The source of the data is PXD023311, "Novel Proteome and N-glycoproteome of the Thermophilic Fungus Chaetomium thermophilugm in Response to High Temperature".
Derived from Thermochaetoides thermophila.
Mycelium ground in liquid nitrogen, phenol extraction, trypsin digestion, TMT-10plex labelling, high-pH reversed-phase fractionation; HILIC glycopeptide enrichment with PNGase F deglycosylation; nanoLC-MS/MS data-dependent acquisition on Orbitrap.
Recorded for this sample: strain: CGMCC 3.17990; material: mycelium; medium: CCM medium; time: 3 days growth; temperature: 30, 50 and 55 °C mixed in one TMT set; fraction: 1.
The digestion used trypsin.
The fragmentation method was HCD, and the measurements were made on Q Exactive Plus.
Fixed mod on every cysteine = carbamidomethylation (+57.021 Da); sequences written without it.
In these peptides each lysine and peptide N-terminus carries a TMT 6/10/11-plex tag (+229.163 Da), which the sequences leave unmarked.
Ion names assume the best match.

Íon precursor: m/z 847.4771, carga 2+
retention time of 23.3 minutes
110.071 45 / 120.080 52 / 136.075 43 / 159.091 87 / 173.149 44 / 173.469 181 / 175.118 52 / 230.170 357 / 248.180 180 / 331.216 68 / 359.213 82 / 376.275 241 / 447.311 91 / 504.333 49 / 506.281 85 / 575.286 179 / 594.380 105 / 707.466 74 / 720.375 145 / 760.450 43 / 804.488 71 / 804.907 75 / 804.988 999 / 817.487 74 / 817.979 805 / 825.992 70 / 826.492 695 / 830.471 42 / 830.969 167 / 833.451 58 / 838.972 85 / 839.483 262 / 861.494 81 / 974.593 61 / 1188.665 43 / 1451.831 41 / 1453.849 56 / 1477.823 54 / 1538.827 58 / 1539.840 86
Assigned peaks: 376.275 -> y1+ +K; 504.333 -> y2+ +Q; 760.450 -> y5+ +NAA; 861.494 -> y6+ +T; 974.593 -> y7+ +I; 1188.665 -> y9+ +VD; 359.213 -> b1+ +E; 506.281 -> b2+ +F; 720.375 -> b4+ +VD; 833.451 -> b5+ +I; 331.216 -> a1+; 838.972 -> prec-NH3++; 120.080 -> imm(F); 230.170 -> whole tag
Best candidate: EFVDITNAAQK
Estimated confidence: 99%
Elemental formula: C70[13C]8H126N16[15N]2O23; Theoretical neutral mass: 1692.9452 Da; Mass error: -3.3 ppm; Explained intensity: 24%; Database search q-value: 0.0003; Source protein: ATP-dependent RNA helicase (CTHT_0033080, G0S5I5); Protein positions: 502-512